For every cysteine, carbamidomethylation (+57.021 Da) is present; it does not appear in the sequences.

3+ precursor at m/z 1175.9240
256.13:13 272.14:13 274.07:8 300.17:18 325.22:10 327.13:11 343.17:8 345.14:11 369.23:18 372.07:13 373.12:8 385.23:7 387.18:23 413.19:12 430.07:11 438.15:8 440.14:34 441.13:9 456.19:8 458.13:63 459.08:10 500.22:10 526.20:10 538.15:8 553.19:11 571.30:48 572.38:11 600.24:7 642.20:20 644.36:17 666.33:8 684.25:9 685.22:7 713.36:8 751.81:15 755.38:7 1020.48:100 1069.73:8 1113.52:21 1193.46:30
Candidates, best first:
1) ALDSAIIAAADECSVPAGGALAVDRHEFAASVTNR	probable
Chemical formula: C149H241N45O52S
Error: +5.2 ppm
Intensity explained: 66%
Bonds covered: 10 of 34
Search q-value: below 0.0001
From protein: Methylenetetrahydrofolate--tRNA-(uracil-5-)-methyltransferase TrmFO (trmFO, P39815)
Residues: 75-109
Species: Bacillus subtilis
Peak assignments:
256.13 13 ?
272.14 13 a3+ or y2-NH3+
274.07 8 ?
300.17 18 b3+
325.22 10 ?
327.13 11 ?
343.17 8 ?
345.14 11 ?
369.23 18 b4-H2O+
372.07 13 ?
373.12 8 ?
385.23 7 ?
387.18 23 b4+
413.19 12 ?
430.07 11 ?
438.15 8 ?
440.14 34 b5-H2O+
441.13 9 b5-H2O+ isotope
456.19 8 ?
458.13 63 b5+
459.08 10 b5+ isotope
500.22 10 ?
526.20 10 ?
538.15 8 ?
553.19 11 b6-H2O+
571.30 48 b6+
572.38 11 b6+ isotope
600.24 7 ?
642.20 20 ?
644.36 17 y11++
666.33 8 b7-H2O+
684.25 9 b7+
685.22 7 ?
713.36 8 y21+++
751.81 15 ?
755.38 7 b8+
1020.48 100 y20++
1069.73 8 y21++
1113.52 21 ?
1193.46 30 y23++

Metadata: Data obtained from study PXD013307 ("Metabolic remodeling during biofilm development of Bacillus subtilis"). The sample material stems from Bacillus subtilis subsp. subtilis NCIB 3610 = ATCC 6051 = DSM 10. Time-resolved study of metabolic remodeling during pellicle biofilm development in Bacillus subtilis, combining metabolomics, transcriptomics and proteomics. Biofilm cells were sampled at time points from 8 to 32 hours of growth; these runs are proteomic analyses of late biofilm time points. The sample: strain: NCIB 3610; material: pellicle biofilm cells; time: 28 h. The peptides come from proteins digested with trypsin. Method used for fragmentation: HCD. MS2 resolution: low (0.5 m/z tolerance).